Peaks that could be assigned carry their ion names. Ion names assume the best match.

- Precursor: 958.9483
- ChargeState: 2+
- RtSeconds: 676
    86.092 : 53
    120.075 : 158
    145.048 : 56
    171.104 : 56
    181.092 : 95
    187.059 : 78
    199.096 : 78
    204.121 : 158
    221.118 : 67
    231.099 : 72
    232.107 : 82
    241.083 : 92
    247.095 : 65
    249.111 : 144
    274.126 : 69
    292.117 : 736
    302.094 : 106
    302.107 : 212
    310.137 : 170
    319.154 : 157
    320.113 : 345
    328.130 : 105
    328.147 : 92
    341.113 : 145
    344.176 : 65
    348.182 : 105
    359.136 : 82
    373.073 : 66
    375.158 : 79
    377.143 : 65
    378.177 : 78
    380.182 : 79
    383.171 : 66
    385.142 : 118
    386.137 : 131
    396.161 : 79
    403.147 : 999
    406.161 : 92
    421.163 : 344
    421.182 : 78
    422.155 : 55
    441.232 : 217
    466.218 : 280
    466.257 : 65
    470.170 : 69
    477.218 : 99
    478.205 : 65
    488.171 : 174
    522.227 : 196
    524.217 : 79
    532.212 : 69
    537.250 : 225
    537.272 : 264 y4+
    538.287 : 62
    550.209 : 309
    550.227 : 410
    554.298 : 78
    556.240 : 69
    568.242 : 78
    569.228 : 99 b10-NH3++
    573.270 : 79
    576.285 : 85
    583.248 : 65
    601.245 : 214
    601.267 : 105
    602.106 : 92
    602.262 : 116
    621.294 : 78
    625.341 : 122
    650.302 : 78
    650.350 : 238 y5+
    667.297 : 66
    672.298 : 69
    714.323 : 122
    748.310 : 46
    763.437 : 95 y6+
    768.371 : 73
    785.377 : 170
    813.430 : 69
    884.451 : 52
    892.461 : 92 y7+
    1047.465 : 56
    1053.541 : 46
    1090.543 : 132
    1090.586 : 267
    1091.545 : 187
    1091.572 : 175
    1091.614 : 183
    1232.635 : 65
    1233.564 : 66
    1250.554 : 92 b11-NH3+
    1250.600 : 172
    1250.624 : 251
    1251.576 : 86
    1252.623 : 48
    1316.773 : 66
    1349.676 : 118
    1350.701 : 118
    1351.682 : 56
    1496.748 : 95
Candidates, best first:
  DDNPQEPKTEIIENFK 90%
Modified residues: none; Formula: C83H129N21O31; Monoisotopic mass: 1915.9163 Da; Mass error: -17.9 ppm; Matched intensity: 7%; Cleavages seen: 4 of 15; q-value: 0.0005; From protein: site-specific DNA-methyltransferase (adenine-specific) (AA973_06740, A0A1A9H9W2); Protein positions: 14-29; Taxon: Helicobacter pylori; Measured neutral mass: 1915.882 Da

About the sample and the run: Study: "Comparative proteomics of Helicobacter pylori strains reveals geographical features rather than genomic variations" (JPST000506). Sample conditions: organism: Helicobacter pylori. Enzymatic digestion was performed using trypsin.